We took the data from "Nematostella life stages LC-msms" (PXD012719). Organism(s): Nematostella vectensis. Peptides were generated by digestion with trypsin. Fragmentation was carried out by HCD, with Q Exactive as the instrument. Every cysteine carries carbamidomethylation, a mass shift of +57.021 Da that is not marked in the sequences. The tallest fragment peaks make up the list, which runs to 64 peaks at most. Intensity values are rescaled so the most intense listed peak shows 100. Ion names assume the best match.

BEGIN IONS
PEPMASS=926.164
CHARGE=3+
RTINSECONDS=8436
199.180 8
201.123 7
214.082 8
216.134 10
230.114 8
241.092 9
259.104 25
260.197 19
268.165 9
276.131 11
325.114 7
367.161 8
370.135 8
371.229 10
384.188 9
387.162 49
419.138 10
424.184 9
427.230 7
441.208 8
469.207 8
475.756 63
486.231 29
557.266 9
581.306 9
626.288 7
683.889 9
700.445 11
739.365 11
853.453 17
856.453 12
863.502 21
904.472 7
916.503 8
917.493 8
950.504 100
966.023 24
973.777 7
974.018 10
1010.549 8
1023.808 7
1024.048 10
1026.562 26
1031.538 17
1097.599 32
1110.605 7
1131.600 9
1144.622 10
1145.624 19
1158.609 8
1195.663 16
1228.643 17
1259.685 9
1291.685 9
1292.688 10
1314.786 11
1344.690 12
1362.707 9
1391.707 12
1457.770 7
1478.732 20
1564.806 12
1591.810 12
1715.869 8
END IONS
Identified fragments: {"260.197": "y2 +LK", "916.503": "y8", "1031.538": "y9 +D", "1144.622": "y10 +L", "1291.685": "y11 +F", "1362.707": "y12 +A", "1564.806": "y14 +TT", "917.493": "y17^2 +VAV", "966.023": "y18^2 +P", "1131.600": "y21^2 +TVM", "230.114": "b2 +QT", "1344.690": "y12-18", "384.188": "b4-18", "1195.663": "b12-17", "1292.688": "y11+i"}
Proposed peptide: QTATITVMPVAVTTAFLDNAKDDILK (90%)
Formula: C123H206N30O40S
Calculated mass: 2775.4728 Da
Matched intensity: 19%
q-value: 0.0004
Source protein: REJ domain-containing protein (NEMVEDRAFT_v1g246031, A7SLH6)
Protein positions: 2500-2525
Protein's organism: Nematostella vectensis